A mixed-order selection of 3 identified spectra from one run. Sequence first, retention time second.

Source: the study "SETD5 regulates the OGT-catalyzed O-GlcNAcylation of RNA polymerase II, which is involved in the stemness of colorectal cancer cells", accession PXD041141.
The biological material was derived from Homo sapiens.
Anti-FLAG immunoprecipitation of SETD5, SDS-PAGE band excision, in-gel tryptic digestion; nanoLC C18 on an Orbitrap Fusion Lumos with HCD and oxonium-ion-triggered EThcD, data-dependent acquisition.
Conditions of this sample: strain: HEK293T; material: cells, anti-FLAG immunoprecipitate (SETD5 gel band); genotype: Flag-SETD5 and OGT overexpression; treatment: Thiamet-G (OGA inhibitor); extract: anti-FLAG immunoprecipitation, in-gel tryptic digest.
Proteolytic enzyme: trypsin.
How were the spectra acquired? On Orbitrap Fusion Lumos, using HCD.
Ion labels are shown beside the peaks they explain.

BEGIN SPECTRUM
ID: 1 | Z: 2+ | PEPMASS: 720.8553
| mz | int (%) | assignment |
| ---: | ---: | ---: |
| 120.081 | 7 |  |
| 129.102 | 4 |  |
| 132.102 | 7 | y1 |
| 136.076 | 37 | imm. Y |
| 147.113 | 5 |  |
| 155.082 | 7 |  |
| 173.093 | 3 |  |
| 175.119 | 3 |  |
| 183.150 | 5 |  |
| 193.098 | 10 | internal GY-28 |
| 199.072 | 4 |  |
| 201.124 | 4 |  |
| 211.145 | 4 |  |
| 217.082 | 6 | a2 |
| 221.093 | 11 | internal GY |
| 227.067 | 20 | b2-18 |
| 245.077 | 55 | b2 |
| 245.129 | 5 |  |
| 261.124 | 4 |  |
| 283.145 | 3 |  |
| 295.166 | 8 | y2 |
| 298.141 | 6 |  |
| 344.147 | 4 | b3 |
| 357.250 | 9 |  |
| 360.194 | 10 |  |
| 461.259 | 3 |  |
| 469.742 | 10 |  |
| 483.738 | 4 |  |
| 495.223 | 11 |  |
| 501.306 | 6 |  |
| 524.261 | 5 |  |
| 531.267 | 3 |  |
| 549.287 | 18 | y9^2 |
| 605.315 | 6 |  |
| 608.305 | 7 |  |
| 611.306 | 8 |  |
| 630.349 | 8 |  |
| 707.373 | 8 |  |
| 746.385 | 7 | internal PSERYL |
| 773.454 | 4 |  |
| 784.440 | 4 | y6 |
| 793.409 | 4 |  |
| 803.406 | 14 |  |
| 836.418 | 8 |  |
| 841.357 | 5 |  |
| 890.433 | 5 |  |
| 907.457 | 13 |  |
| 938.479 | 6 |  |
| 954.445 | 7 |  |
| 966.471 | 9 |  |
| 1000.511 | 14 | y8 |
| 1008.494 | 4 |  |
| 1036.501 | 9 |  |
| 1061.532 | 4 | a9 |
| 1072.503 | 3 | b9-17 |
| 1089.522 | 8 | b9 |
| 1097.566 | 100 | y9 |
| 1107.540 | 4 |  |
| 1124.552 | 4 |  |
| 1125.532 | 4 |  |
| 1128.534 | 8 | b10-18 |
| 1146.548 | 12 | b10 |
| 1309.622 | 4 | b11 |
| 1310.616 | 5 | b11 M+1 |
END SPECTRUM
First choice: EDVPSERYLGYL - very strong, 99%
RT (min): 37.6

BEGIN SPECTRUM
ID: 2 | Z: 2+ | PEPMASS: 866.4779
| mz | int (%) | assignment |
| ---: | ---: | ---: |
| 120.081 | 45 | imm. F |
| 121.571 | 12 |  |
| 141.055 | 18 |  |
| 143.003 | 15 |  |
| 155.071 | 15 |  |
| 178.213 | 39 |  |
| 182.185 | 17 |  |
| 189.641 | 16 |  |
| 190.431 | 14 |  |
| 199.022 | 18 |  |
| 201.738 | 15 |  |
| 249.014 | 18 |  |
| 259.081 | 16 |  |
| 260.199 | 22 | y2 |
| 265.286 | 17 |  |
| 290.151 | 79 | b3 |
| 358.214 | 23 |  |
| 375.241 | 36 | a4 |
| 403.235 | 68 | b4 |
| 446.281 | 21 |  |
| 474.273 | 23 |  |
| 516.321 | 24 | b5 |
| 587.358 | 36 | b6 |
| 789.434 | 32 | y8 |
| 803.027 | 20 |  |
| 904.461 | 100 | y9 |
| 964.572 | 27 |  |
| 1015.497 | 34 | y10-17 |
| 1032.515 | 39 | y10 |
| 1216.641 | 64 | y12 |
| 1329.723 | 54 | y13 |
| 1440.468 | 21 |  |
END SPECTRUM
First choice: AAFLLALQN[Deamidated]GC[Carbamidomethyl]AGALLK - very strong, 99%
RT (min): 46.4

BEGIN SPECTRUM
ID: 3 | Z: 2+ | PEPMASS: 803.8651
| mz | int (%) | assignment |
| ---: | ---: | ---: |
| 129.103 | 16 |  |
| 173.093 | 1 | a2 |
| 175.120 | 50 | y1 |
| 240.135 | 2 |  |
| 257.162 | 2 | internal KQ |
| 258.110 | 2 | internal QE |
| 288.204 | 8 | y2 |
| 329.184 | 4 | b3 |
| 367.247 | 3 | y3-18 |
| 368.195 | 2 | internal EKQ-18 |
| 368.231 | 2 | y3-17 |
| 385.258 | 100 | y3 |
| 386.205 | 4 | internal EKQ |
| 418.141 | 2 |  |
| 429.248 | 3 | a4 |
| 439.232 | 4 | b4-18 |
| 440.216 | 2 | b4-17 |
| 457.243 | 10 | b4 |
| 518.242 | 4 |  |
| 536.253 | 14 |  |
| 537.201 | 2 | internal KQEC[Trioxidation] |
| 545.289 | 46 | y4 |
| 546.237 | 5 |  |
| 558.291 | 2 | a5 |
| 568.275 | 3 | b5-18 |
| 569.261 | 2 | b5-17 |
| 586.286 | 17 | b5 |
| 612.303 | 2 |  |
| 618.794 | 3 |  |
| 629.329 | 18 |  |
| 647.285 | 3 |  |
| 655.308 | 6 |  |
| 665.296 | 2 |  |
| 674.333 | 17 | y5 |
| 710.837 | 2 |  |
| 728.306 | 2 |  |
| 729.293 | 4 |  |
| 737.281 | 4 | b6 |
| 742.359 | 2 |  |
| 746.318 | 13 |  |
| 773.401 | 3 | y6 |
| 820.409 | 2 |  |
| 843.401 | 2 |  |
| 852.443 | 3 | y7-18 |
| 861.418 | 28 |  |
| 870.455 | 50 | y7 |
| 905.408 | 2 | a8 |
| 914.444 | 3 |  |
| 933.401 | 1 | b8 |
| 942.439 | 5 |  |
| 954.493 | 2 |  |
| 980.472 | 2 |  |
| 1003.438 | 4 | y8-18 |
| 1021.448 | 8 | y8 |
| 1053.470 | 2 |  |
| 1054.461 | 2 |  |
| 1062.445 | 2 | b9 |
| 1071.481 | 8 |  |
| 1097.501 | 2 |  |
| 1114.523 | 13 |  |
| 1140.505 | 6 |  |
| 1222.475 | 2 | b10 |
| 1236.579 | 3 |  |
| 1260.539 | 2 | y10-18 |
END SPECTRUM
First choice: AEKQEC[Trioxidation]PVEC[Carbamidomethyl]PLR - strong, 90%
RT (min): 18.4